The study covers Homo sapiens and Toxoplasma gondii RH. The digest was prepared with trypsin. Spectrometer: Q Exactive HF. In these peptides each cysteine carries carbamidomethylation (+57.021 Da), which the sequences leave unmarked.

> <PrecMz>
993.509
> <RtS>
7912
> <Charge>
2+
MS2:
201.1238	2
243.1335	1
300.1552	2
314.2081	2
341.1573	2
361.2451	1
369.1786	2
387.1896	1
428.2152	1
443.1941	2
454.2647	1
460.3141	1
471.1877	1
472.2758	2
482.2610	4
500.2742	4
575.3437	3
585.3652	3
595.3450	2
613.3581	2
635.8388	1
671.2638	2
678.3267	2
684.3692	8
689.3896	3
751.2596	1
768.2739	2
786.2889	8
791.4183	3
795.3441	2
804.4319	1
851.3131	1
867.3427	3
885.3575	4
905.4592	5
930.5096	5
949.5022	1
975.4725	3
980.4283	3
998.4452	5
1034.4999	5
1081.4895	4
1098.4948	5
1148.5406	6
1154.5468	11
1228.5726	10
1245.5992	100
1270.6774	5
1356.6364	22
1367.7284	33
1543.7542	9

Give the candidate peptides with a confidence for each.
SLIEGLQPNENTDDVLTK [secure]

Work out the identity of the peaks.
y(11) (1245.60); y(12)-NH3 (1356.64); y(11)-NH3 (1228.57); y(14) (1543.75); y(10) (1148.54); y(8) (905.46); y(9) (1034.50); b(5)-H2O (482.26); b(5) (500.27); y(5) (575.34); a(6) (585.37); y(7) (791.42); internal-PNENTD (671.26); internal-IEG (300.16); b(2) (201.12); b(6)-H2O (595.35); y(12)-H2O++ (678.33); a(5) (472.28); b(6) (613.36); b(3) (314.21); y(4) (460.31); internal-IE (243.13); y(3) (361.25); internal-EGLQ (428.22)

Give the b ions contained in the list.
b2, b3, b5 and b6.